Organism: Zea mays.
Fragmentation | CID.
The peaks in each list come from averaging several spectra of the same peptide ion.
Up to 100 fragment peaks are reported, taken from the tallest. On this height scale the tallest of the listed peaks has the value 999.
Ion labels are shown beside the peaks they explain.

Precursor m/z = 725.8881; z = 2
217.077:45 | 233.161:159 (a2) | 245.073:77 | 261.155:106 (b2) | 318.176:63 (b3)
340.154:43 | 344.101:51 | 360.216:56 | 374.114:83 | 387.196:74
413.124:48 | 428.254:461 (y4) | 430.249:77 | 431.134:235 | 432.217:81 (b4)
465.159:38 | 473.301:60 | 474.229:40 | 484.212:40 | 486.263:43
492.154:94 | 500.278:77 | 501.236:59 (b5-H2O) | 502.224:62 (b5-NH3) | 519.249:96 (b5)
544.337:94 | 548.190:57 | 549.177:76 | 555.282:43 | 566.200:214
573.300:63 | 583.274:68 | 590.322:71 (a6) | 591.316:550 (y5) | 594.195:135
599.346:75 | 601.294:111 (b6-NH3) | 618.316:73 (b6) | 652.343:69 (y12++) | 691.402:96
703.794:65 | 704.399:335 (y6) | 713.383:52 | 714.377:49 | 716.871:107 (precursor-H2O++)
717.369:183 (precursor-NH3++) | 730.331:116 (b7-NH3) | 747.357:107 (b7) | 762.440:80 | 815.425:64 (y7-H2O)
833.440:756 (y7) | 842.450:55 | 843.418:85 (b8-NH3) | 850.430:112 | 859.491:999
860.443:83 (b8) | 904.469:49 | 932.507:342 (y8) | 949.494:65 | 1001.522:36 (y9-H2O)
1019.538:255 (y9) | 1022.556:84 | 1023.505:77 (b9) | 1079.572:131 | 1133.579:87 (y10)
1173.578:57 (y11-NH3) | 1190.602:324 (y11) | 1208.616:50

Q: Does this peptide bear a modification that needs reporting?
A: No, none to report.

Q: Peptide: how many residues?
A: Its length is 13 residues.

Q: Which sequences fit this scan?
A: FLGNSVEIYPVGR
Reliability: 0.99

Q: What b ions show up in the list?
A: b2, b3, b4, b5, b6, b7, b8 and b9.

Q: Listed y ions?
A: y4, y5, y6, y7, y8, y9, y10, y11 and y12.

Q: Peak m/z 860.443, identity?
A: Ion b8 is the peak at m/z 860.443: the first 8 residues (FLGNSVEI), charge 1+.